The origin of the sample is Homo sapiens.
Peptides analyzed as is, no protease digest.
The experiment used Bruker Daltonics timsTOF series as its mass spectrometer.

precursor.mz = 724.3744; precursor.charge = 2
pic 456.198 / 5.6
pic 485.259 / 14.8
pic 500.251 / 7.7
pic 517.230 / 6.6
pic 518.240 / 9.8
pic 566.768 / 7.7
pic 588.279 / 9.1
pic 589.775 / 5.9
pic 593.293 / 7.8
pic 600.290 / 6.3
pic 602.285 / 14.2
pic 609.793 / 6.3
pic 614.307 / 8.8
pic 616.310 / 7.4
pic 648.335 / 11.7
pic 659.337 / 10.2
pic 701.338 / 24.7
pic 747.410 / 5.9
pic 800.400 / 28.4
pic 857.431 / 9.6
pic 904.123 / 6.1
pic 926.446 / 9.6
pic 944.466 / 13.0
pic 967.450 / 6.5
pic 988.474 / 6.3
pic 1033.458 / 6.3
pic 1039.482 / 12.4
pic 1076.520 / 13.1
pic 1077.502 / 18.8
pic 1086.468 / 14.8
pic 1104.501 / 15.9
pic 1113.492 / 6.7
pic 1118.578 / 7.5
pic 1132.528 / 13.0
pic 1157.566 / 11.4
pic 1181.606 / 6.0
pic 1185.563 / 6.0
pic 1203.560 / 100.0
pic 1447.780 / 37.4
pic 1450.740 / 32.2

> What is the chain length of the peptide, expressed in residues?
14 amino acid residues.

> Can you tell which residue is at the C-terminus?
It is leucine or isoleucine (L/I).

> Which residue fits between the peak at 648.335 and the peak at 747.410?
A gap of 99.075 fits valine (V), residue mass 99.068.

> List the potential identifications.
VKEQSEVGSMGALL
Estimated probability: 99%
Other possibilities: none found

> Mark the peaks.
485.259 b(4)
566.768 b(11)++
602.285 b(12)++
648.335 y(7)
701.338 b(6)
747.410 y(8)
800.400 b(7)
857.431 b(8)
926.446 b(9)-H2O
944.466 b(9)
1132.528 b(11)
1185.563 b(12)-H2O
1203.560 b(12)

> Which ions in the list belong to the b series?
b4, b6, b7, b8, b9, b11 and b12.